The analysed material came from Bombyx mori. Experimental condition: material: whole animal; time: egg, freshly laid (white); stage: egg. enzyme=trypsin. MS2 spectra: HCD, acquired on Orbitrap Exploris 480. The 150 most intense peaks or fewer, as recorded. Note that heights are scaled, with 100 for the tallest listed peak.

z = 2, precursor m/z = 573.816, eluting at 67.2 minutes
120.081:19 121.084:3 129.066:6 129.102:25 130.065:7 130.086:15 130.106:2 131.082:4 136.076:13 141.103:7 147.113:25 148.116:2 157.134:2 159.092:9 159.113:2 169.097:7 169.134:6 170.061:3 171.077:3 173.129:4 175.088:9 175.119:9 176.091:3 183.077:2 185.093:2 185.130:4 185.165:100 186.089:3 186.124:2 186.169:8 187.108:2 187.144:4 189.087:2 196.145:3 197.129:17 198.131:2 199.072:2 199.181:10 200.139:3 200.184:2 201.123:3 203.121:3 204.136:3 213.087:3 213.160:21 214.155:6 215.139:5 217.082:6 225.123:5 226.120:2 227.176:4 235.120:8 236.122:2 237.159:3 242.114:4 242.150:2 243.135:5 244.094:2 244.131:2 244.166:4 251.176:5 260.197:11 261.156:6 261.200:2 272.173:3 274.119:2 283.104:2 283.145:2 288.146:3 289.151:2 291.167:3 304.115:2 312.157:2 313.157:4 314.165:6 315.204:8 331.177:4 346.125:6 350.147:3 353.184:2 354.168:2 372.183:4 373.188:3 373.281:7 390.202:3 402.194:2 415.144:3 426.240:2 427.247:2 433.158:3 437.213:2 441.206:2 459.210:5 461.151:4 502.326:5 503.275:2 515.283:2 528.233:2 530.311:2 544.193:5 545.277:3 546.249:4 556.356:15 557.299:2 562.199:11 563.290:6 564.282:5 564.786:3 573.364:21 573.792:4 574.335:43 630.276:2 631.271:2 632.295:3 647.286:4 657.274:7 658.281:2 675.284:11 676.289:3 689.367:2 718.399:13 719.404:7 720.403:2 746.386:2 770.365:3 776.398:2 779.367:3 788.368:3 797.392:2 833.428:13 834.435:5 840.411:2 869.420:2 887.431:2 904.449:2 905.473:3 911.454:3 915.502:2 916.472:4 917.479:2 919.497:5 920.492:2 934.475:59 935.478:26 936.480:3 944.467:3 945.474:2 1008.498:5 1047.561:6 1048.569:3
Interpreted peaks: 129.10 -> y1-H2O | 130.09 -> y1-NH3 | 130.11 -> y1-H2O 13C | 147.11 -> y1 | 148.12 -> y1 13C | 185.17 -> a2 | 186.17 -> a2 13C | 213.16 -> b2 | 260.20 -> y2 | 261.20 -> y2 13C | 304.12 -> TDS internal | 346.13 -> SEE internal | 373.28 -> y3 | 433.16 -> TDSE internal | 459.21 -> SEEL internal | 461.15 -> DSEE internal | 502.33 -> y4 | 515.28 -> y9-H2O^2+ | 718.40 -> y6 | 719.40 -> y6 13C | 720.40 -> y6 13C2 | 833.43 -> y7 | 834.44 -> y7 13C | 869.42 -> b8-H2O | 887.43 -> b8 | 916.47 -> y8-H2O | 917.48 -> y8-H2O 13C | 934.48 -> y8 | 935.48 -> y8 13C | 936.48 -> y8 13C2 | 1047.56 -> y9 | 1048.57 -> y9 13C
Possible sequences:
* VITDSEELLK (near certain)
PTMs: none
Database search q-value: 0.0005
Protein's organism: Bombyx mori
Precursor neutral mass: 1145.617 Da
Residues the ladder does not order: S5-E6